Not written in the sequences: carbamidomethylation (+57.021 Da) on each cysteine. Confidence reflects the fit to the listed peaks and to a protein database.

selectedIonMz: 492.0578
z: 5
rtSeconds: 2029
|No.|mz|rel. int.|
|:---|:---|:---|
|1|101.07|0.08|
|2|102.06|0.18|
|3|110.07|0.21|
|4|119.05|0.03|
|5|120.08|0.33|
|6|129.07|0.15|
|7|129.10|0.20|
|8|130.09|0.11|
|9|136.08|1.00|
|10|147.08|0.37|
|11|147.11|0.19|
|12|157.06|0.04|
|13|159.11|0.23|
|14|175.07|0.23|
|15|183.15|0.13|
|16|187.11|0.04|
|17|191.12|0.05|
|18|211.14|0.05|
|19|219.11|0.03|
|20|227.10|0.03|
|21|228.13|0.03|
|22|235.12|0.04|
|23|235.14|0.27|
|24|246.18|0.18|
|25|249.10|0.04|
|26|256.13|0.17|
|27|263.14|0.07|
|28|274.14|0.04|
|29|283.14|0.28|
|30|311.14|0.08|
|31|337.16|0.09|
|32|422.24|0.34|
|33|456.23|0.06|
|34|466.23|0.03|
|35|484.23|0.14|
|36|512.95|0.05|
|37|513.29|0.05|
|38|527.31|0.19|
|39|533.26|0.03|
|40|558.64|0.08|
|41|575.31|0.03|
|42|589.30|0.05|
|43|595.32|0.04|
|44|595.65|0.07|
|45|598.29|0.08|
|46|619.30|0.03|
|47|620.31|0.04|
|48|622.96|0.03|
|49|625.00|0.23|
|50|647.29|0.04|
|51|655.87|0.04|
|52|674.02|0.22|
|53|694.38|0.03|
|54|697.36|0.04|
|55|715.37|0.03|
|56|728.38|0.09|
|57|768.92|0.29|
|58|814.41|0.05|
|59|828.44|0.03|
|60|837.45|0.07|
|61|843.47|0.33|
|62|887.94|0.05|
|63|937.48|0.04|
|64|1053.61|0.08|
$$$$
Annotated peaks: y1 +K at 147.11, y2 +V at 246.18, y7 at 843.47, y7^2 at 422.24, y9 +PL at 1053.61, y9^2 at 527.31, y11^2 +KE at 655.87, y13^2 +PE at 768.92, y13^3 at 512.95, y14^2 +H at 837.45, y14^3 at 558.64, y16^3 +AQ at 625.00, y17^3 +F at 674.02, y18^3 +Y at 728.38, b2 +SS at 175.07, b3 +V at 274.14, y1-H2O at 129.10, y1-NH3 at 130.09, y14-H2O^2 at 828.44, b2-H2O at 157.06, b3-H2O at 256.13, a2 at 147.08, internal-SV-CO at 159.11, internal-PL-CO at 183.15, internal-SV at 187.11, internal-FA-CO at 191.12, internal-PL at 211.14, internal-FA at 219.11, internal-PE at 227.10, internal-HP at 235.12, internal-VY-CO at 235.14, internal-VY at 263.14, internal-YF-CO at 283.14, internal-YF at 311.14, internal-AQH at 337.16, internal-PSRQE at 598.29, internal-PEKEPL at 694.38, immonium Q at 101.07, immonium E at 102.06, immonium H at 110.07, immonium F at 120.08, immonium Y at 136.08, y13^3+i at 513.29
Suggested sequence: SSVYFAQHPEKEPLPSRQEVK, confident, 99%
Mods: none | Molecular formula: C110H170N30O34 | Monoisotopic mass: 2455.2496 Da | Precursor error: +1.2 ppm | Source protein: Protein CIMAP1C (CIMAP1C, Q8IXM7) | Protein's organism: Homo sapiens | Neutral mass: 2455.253 Da

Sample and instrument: The sample is from Homo sapiens. Conditions of this sample: material: ejaculated spermatozoa. Proteins were proteolysed with trypsin. The fragmentation method was HCD.